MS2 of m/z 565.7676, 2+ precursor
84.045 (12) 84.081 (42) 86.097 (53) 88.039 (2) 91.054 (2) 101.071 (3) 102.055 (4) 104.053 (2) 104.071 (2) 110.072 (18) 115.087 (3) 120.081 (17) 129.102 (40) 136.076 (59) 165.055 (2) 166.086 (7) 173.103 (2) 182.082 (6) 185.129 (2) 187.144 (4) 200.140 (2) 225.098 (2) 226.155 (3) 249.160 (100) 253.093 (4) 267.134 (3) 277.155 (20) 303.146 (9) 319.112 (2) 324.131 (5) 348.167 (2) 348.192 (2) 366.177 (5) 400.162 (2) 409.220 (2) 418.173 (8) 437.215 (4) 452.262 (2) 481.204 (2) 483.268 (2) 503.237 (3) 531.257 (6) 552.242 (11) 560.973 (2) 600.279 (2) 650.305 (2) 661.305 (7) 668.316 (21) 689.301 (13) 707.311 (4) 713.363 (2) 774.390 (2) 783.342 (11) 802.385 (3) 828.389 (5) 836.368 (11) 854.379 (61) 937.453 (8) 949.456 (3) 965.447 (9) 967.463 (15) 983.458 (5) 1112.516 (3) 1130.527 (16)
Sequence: YIADHLDHF
Est. probability: 99%
Modifications: none; Precursor mass error: +1.2 ppm; Source protein: OTU domain-containing protein 1 (OTUD1, Q5VV17); Measured neutral mass: 1129.521 Da; Stretches of unproven order: none
Peak identities: 249.160 a2; 854.379 y7; 136.076 Y immonium; 86.097 L/I immonium; 668.316 y5; 277.155 b2; 110.072 H immonium; 120.081 F immonium; 1130.527 precursor; 967.463 y8; 836.368 y7-H2O; 783.342 y6; 303.146 y2; 965.447 b8; 418.173 y3; 937.453 a8; 166.086 y1; 531.257 y4; 324.131 internal ADH; 366.177 internal DHL; 828.389 b7; 437.215 internal IADH; 253.093 internal DH; 949.456 y8-H2O; 503.237 internal HLDH; 185.129 internal IA; 88.039 D immonium; 348.192 b3; 481.204 internal DHLD; 713.363 b6; 225.098 internal DH-CO; 400.162 y3-H2O; 600.279 b5; 650.305 y5-H2O

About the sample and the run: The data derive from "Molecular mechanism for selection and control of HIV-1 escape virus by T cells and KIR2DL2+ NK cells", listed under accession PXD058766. The study covers Homo sapiens and Human immunodeficiency virus 1. Experimental condition: strain: CD4.221-C*12:02; material: B lymphoblastoid cells; treatment: HIV-1 NL4-3 PolV472A infection; genotype: virus Pol V472A mutant; time: 3 days post infection; extract: HLA class I peptides (W6/32 immunoprecipitation); fraction: even fraction pool. Peptides analyzed as is, no protease digest. These spectra were measured on Q Exactive HF.